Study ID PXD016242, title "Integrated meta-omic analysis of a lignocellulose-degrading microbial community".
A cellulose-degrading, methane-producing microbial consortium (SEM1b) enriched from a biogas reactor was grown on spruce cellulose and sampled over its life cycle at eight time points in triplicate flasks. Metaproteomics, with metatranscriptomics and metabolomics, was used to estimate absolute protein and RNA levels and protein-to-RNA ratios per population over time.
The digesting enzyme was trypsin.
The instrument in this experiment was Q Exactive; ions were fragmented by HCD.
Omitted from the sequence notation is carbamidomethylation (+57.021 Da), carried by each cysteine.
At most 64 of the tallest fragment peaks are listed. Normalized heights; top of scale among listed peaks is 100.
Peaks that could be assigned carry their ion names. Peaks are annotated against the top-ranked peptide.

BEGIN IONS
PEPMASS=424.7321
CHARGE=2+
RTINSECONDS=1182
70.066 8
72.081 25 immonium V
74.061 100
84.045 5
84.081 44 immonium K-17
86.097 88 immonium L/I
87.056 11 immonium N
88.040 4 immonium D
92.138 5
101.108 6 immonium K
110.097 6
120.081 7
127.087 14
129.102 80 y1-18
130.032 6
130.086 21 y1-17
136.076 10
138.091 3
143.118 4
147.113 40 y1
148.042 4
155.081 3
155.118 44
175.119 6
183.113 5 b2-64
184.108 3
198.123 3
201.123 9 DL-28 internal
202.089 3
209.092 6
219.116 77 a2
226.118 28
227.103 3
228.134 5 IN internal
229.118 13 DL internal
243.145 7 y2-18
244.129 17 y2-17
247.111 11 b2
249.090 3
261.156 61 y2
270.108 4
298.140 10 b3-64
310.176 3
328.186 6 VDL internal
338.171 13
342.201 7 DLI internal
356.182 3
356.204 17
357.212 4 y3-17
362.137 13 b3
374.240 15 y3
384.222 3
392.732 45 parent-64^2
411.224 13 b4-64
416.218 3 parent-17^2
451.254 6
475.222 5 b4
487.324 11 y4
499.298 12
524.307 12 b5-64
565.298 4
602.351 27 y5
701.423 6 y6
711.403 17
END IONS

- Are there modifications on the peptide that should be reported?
  Yes, it is modified: oxidation on M1.

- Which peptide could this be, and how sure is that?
  M[+15.9949]VDLINK - 0.99